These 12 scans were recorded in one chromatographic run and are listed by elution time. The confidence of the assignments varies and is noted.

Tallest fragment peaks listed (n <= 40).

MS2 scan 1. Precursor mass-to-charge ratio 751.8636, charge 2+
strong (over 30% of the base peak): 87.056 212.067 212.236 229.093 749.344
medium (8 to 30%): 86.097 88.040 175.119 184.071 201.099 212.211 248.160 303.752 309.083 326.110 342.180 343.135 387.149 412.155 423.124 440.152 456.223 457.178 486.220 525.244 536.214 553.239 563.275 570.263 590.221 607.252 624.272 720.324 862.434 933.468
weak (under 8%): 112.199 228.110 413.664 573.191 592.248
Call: NNNNLAIGESTAER
Conf.: 99%
Calculated mass: 1501.7121 Da
Backbone bonds with an ion: 8 of 13
Assignments: {"229.09": "b2", "87.06": "a1", "749.34": "y7", "212.07": "b2-NH3", "457.18": "b4", "440.15": "b4-NH3", "175.12": "y1", "343.14": "b3", "86.10": "imm. L/I", "326.11": "b3-NH3", "563.28": "y5", "570.26": "b5", "553.24": "b5-NH3", "862.43": "y8", "624.27": "b6-NH3", "456.22": "internal NNNL", "201.10": "a2", "933.47": "y9", "342.18": "internal NNL"}

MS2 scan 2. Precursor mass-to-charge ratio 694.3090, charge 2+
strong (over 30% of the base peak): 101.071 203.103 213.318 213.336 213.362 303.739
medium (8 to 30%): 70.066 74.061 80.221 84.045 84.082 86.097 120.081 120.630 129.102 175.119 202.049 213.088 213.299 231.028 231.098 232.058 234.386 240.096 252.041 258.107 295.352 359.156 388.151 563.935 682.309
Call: TEQEFATYQDR
Conf.: 90%
Calculated mass: 1386.6052 Da
Backbone bonds with an ion: 4 of 10
Assignments: {"101.07": "imm. Q", "203.10": "a2", "231.10": "b2", "120.08": "imm. F", "84.05": "imm. E-H2O", "175.12": "y1", "682.31": "y5", "74.06": "a1", "359.16": "b3", "213.09": "b2-H2O"}

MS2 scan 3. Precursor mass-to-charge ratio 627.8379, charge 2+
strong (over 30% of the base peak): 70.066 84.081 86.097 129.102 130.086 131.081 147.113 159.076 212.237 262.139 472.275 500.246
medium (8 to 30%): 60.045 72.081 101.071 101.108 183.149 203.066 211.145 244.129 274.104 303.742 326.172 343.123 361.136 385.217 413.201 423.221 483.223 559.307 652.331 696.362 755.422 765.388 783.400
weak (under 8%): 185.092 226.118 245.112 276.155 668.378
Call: RIDDPVSPIDK
Conf.: 99%
Calculated mass: 1253.6616 Da
Backbone bonds with an ion: 6 of 10
Assignments: {"70.07": "imm. P", "500.25": "b4", "262.14": "y2", "147.11": "y1", "86.10": "imm. L/I", "129.10": "y1-H2O", "84.08": "imm. K-NH3", "130.09": "y1-NH3", "472.28": "y4", "72.08": "imm. V", "326.17": "internal PID", "385.22": "b3", "60.05": "imm. S", "183.15": "internal PI-CO", "559.31": "y5", "755.42": "y7", "783.40": "b7", "244.13": "y2-H2O", "696.36": "b6", "483.22": "b4-NH3", "765.39": "b7-H2O", "101.11": "imm. K", "211.15": "internal PI", "413.20": "internal SPID", "185.09": "internal SP", "245.11": "y2-NH3"}
Probable second peptide in the scan: SADSIQTQFEK (2+), giving b2 159.08, b3 274.10, y2 276.16, b4 361.14, y3 423.22, y5 652.33

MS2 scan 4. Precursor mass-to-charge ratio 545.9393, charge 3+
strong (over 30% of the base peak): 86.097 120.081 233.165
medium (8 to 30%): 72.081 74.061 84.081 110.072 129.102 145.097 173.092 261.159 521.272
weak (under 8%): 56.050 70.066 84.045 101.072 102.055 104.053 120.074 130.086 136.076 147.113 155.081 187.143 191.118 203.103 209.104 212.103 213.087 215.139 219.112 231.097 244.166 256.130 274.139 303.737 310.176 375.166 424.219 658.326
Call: FLTATESEVHPNYK
Conf.: 90%
Calculated mass: 1634.7940 Da
Backbone bonds with an ion: 6 of 13
Assignments: {"120.08": "imm. F", "233.17": "a2", "86.10": "imm. L/I", "145.10": "internal TA-CO", "521.27": "y4", "173.09": "internal TA", "72.08": "imm. V", "110.07": "imm. H", "74.06": "y1 2+", "261.16": "b2", "84.08": "imm. K-NH3", "129.10": "y1-H2O", "203.10": "internal TE-CO", "231.10": "internal TE", "147.11": "y1", "130.09": "y1-NH3", "70.07": "imm. P", "310.18": "y2", "102.06": "imm. E", "256.13": "internal TAT-H2O", "155.08": "internal TA-H2O", "658.33": "y5", "84.05": "imm. E-H2O", "424.22": "y3", "212.10": "internal PN", "215.14": "internal LT", "187.14": "internal LT-CO", "136.08": "imm. Y", "213.09": "internal TE-H2O", "274.14": "internal TAT", "375.17": "internal PNY"}

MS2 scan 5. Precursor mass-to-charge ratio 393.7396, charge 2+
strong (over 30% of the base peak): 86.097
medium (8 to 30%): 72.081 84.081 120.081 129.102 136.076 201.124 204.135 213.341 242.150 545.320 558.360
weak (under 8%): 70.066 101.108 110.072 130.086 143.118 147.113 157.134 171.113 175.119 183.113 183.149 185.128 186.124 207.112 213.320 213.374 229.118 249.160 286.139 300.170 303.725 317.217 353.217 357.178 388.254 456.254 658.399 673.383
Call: LDGLALGK
Conf.: 99%
Calculated mass: 785.4647 Da
Backbone bonds with an ion: 7 of 7
Assignments: {"86.10": "imm. L/I", "84.08": "imm. K-NH3", "129.10": "y1-H2O", "204.14": "y2", "201.12": "a2", "558.36": "y6", "242.15": "internal GLA", "388.25": "y4", "317.22": "y3", "286.14": "b3", "673.38": "y7", "229.12": "b2", "357.18": "internal DGLA", "147.11": "y1", "157.13": "internal LA-CO", "130.09": "y1-NH3", "185.13": "internal LA", "186.12": "y2-H2O", "171.11": "internal GL", "143.12": "internal GL-CO", "101.11": "imm. K"}

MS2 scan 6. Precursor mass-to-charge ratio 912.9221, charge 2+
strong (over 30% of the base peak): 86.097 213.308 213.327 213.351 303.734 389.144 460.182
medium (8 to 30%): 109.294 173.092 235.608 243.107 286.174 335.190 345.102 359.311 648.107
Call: (pyro)-QYNAAQNVEATFDDKK
Conf.: 60%
Assignments: {"389.14": "b3", "460.18": "b4"}

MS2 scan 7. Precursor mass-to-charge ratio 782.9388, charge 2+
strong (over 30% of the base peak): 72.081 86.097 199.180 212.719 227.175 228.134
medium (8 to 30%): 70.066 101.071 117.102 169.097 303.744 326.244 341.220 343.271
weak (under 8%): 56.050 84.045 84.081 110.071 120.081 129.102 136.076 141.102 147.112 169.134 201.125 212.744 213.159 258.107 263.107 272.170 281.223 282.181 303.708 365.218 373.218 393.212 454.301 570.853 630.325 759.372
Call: LLVQPALAEQETPR
Conf.: 99%
Calculated mass: 1563.8621 Da
Backbone bonds with an ion: 7 of 13
Assignments: {"227.18": "b2", "199.18": "a2", "72.08": "imm. V", "86.10": "imm. L/I", "228.13": "internal VQ", "326.24": "b3", "70.07": "imm. P", "101.07": "imm. Q", "169.10": "internal PA", "341.22": "internal LVQ", "84.05": "imm. E-H2O", "213.16": "internal LV", "272.17": "y2", "282.18": "internal PAL", "630.33": "y5", "373.22": "y3", "759.37": "y6", "258.11": "internal EQ", "454.30": "b4", "141.10": "internal PA-CO"}

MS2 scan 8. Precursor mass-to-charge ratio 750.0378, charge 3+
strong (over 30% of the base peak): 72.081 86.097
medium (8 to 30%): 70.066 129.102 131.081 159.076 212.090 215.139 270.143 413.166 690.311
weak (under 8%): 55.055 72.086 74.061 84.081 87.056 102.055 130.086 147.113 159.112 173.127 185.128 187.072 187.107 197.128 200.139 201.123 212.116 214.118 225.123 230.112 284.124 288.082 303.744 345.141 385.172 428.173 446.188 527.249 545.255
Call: SAADTVSDVTVSVVNLPGEEMK
Conf.: 90%
Calculated mass: 2247.0940 Da
Backbone bonds with an ion: 7 of 21
Assignments: {"72.08": "imm. V", "86.10": "imm. L/I", "690.31": "y6", "159.08": "b2", "131.08": "a2", "70.07": "imm. P", "413.17": "internal PGEE", "129.10": "y1-H2O", "74.06": "y1 2+", "345.14": "b4", "214.12": "internal VN", "201.12": "internal TV", "147.11": "y1", "230.11": "b3", "102.06": "imm. E", "159.11": "internal VS-CO", "84.08": "imm. K-NH3", "428.17": "b5-H2O", "187.11": "internal VS", "446.19": "b5", "545.26": "b6", "130.09": "y1-NH3", "87.06": "imm. N", "173.13": "internal TV-CO", "187.07": "internal AD", "284.12": "internal PGE", "527.25": "b6-H2O"}

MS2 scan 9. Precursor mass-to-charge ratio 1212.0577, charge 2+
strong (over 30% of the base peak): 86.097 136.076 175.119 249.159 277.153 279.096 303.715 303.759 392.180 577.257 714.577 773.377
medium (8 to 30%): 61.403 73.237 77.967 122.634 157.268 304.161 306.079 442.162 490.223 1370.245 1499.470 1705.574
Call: LYDYLDQSDFYQVPVSGEER
Conf.: 90%
Calculated mass: 2422.0965 Da
Backbone bonds with an ion: 7 of 19
Assignments: {"773.38": "y7", "392.18": "b3", "86.10": "imm. L/I", "249.16": "a2", "277.15": "b2", "136.08": "imm. Y", "577.26": "y5", "279.10": "internal YD", "175.12": "y1", "442.16": "internal YDY", "490.22": "y4", "304.16": "y2"}

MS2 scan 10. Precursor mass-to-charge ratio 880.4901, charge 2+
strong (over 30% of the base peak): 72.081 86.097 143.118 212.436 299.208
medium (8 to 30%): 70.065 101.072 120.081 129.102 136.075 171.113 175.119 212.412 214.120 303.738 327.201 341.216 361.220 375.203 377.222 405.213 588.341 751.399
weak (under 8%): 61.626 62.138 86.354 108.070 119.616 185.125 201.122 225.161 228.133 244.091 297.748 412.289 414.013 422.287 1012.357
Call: GVGIIDVQQVYGAVSVR
Conf.: 90%
Calculated mass: 1758.9628 Da
Backbone bonds with an ion: 6 of 16
Assignments: {"86.10": "imm. L/I", "299.21": "a4", "143.12": "internal GI-CO", "72.08": "imm. V", "327.20": "b4", "214.12": "b3", "129.10": "a2", "175.12": "y1", "171.11": "internal GI", "361.22": "y3", "588.34": "y6", "751.40": "y7", "136.08": "imm. Y", "101.07": "imm. Q", "228.13": "internal VQ"}

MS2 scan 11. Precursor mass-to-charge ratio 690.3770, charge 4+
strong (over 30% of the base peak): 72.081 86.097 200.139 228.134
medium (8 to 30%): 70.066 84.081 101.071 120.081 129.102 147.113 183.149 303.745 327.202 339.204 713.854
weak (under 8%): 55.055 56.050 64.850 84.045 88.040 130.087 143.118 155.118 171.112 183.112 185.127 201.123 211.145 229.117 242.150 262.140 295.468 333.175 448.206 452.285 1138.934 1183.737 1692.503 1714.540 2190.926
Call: NIVPIQIAVESVVSRPQFVSFDADK
Conf.: 90%
Calculated mass: 2757.4701 Da
Backbone bonds with an ion: 6 of 24
Assignments: {"86.10": "imm. L/I", "72.08": "imm. V", "200.14": "a2", "228.13": "b2", "70.07": "imm. P", "339.20": "internal PIQ", "147.11": "y1", "84.08": "imm. K-NH3", "120.08": "imm. F", "327.20": "b3", "183.15": "internal PI-CO", "129.10": "y1-H2O", "101.07": "imm. Q", "84.05": "imm. E-H2O", "201.12": "internal VE-CO", "229.12": "internal VE", "333.18": "y3", "262.14": "y2", "171.11": "internal AV", "452.29": "internal PIQI", "242.15": "internal IQ", "88.04": "imm. D", "130.09": "y1-NH3", "185.13": "internal IA", "448.21": "y4", "143.12": "internal AV-CO", "211.15": "internal PI"}

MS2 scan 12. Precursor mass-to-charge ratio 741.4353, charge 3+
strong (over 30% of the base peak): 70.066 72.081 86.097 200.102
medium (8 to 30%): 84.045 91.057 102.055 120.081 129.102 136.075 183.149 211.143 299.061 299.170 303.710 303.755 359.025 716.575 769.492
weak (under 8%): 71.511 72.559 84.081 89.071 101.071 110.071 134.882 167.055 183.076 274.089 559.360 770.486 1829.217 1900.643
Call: AQVPLLYEAAVAGGIPIIGTLR
Conf.: 60%
Assignments: {"86.10": "imm. L/I", "200.10": "b2", "72.08": "imm. V", "70.07": "imm. P", "769.49": "y7", "183.15": "internal PL-CO", "299.17": "b3", "102.06": "imm. E", "84.05": "imm. E-H2O", "136.08": "imm. Y", "211.14": "internal PL", "101.07": "imm. Q", "559.36": "y5", "183.08": "b2-NH3"}

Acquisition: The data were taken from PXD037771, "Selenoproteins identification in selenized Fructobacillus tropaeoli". The sample was prepared from Fructobacillus tropaeoli. Enzyme used for proteolysis: trypsin. The instrument was Q Exactive HF, and the fragmentation method was HCD.